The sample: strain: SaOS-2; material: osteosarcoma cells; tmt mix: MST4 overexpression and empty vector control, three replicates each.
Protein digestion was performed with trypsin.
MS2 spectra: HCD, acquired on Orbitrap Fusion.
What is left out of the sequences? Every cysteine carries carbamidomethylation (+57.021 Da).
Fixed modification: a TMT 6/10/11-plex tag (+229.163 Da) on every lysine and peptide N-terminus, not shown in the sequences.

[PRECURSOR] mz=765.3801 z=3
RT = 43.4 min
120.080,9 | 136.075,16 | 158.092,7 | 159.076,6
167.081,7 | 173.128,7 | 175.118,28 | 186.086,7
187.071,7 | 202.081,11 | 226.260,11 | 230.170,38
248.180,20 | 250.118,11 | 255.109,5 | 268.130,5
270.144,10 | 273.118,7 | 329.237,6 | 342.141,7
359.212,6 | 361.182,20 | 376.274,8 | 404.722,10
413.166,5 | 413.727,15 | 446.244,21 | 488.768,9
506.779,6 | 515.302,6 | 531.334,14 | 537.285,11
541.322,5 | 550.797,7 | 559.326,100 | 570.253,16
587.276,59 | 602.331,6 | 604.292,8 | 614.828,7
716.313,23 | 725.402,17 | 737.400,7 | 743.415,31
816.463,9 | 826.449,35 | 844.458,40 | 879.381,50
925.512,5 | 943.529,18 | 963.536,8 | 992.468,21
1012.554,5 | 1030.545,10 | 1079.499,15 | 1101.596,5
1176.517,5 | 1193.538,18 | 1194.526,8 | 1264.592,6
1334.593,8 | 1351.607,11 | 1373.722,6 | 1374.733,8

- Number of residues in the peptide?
  Residue count: 19.

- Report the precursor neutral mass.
  Applying (m/z − 1.00728) × 3 yields 2293.118 Da.

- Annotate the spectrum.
  y1 +R at 175.118, y3 +GE at 361.182, y5 +PE at 587.276, y6 +E at 716.313, y7 +Y at 879.381, y8 +L at 992.468, y9 +S at 1079.499, y10 +N at 1193.538, y12 +SA at 1351.607, b1 +E at 359.212, b2 +S at 446.244, b3 +L at 559.326, b5 +PS at 743.415, b6 +T at 844.458, b7 +V at 943.529, b9 +SA at 1101.596, y1-NH3 at 158.092, y5-NH3 at 570.253, y10-NH3 at 1176.517, y12-NH3 at 1334.593, b3-H2O at 541.322, b5-H2O at 725.402, b6-H2O at 826.449, b7-H2O at 925.512, b8-H2O at 1012.554, a3 at 531.334, a6 at 816.463, SA internal at 159.076, AN internal at 186.086, EG internal at 187.071, NS internal at 202.081, SAN-H2O internal at 255.109, SAN internal at 273.118, EPEG internal at 413.166, imm(Y) at 136.075, whole tag at 230.170

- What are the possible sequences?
  - ESLPSTVSANSLYEPEGER [almost certain]

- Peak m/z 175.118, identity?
  The ion y1 accounts for m/z 175.118: the last residue (R), charge 1+.

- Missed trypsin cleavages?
  None.

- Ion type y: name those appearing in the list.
  y1, y3, y5, y6, y7, y8, y9, y10 and y12.

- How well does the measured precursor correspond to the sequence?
  Calculation gives m/z 765.3832, hence an error of -4.0 ppm.